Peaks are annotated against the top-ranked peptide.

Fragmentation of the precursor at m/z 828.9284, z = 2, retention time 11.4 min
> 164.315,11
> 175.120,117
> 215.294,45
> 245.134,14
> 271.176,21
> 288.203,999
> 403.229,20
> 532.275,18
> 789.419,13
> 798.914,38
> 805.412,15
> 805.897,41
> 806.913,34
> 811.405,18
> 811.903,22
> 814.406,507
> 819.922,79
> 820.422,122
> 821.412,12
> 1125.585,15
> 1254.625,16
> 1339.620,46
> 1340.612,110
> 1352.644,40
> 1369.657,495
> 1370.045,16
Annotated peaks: y1 at 175.12 | b2 at 245.13 | y2-NH3 at 271.18 | y2 at 288.20 | y3 at 403.23 | y4 at 532.28 | y6 at 789.42 | parent-H2O 2+ at 819.92 | parent-NH3 2+ at 820.42 | b10 at 1125.59 | b11 at 1254.63 | b12-NH3 at 1352.64 | b12 at 1369.66
Assignment: MLATHTGRKEEDIR - 90%
Modified residues: none; Calculated monoisotopic mass: 1655.8413 Da; Mass error: +0.5 ppm; Explained intensity: 68%; Bonds covered: 6 of 13; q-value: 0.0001; Source protein: ATP-dependent Clp protease proteolytic subunit (clpP, Q0RPH2); Location: 177-190; Species: Frankia alni; Stretches of unproven order: M1-L2, A3-R8, K9-E10

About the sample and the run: Sample: Frankia alni ACN14a. Conditions of this sample: strain: ACN14a. Digestion enzyme: trypsin. The experiment used Q Exactive as its mass spectrometer.